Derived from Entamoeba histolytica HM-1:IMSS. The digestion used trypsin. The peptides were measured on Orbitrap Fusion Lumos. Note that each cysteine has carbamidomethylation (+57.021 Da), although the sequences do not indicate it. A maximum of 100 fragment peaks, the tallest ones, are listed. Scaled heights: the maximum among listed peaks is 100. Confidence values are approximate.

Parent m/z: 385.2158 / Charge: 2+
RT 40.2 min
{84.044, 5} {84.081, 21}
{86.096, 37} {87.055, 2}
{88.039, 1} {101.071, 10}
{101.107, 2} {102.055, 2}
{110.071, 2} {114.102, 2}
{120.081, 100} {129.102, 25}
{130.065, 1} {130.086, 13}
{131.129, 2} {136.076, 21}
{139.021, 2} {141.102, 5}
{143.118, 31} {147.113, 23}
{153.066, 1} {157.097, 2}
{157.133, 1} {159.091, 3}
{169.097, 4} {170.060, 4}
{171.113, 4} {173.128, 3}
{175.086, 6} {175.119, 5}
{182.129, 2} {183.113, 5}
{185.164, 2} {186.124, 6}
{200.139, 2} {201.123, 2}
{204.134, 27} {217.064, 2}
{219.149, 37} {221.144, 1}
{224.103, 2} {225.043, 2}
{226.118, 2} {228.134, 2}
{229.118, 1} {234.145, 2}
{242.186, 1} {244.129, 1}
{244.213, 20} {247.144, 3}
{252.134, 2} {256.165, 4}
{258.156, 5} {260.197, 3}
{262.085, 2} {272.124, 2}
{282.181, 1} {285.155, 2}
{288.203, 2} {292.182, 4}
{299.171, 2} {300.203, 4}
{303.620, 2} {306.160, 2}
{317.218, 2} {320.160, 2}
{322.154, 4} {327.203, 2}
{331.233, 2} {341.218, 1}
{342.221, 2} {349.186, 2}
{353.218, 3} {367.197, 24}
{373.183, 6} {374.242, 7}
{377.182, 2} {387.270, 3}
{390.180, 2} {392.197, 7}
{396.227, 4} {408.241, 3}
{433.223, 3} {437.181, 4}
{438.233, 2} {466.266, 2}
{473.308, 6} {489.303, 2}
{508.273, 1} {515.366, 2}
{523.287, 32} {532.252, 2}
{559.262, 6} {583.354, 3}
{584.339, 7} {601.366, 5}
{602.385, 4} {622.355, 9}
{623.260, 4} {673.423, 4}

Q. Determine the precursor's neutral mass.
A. 768.417 Da; that is (m/z − 1.00728) times 2.

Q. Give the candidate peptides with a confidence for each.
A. FVGVYGK (high)

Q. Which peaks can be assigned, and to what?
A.
120.081,imm. F
219.149,a2
523.287,y5
204.134,y2
129.102,y1-H2O
367.197,y3
147.113,y1
84.081,imm. K-NH3
136.076,imm. Y
130.086,y1-NH3
622.355,y6
186.124,y2-H2O
256.165,int VGV
247.144,b2
157.097,int VG
466.266,y4
377.182,int GVYG
349.186,y3-H2O
320.160,int GVY
101.107,imm. K